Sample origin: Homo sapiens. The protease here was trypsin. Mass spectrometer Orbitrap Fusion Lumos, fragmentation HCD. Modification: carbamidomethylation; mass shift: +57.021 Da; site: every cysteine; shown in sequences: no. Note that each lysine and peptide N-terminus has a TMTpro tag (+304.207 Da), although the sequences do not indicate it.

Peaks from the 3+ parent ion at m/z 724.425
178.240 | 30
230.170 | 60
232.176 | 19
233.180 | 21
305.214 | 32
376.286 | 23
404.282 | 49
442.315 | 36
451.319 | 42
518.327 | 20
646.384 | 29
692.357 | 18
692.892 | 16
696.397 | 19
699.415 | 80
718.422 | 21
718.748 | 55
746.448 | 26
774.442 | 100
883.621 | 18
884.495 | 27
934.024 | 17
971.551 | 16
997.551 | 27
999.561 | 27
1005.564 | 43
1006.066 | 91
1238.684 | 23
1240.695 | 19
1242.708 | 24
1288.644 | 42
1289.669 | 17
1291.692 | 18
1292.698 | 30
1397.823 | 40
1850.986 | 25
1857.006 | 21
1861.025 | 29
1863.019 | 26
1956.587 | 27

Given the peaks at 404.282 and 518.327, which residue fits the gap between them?
The difference is 114.045, which corresponds to asparagine (N), residue mass 114.043.

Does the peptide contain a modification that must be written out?
The answer is no.

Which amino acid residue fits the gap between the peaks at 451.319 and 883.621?
The step is 432.302; lysine (K) with a TMTpro tag has residue mass 432.302 and matches it.

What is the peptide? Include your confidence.
VNQQPNTSDKK
Probability correct: 99%

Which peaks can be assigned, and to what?
y(1) +K = 451.319; y(2) +K = 883.621; y(2)^2 = 442.315; y(7) = 1397.823; y(7)^2 = 699.415; y(10)^2 +NQQ = 884.495; b(1) +V = 404.282; b(2) +N = 518.327; b(3) +Q = 646.384; b(4) +Q = 774.442; b(9) = 1288.644; a(1) = 376.286; a(4) = 746.448; precursor-H2O^3 = 718.422; precursor-NH3^3 = 718.748; tag ion = 305.214

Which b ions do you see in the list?
b1, b2, b3, b4 and b9.

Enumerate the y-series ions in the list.
y1, y2, y7 and y10.

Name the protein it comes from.
Ubiquitin carboxyl-terminal hydrolase 14 (USP14, P54578), residues 382 to 392.

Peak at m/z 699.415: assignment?
m/z 699.415 represents y(7)^2, namely the last 7 residues (PNTSDKK), charge 2+.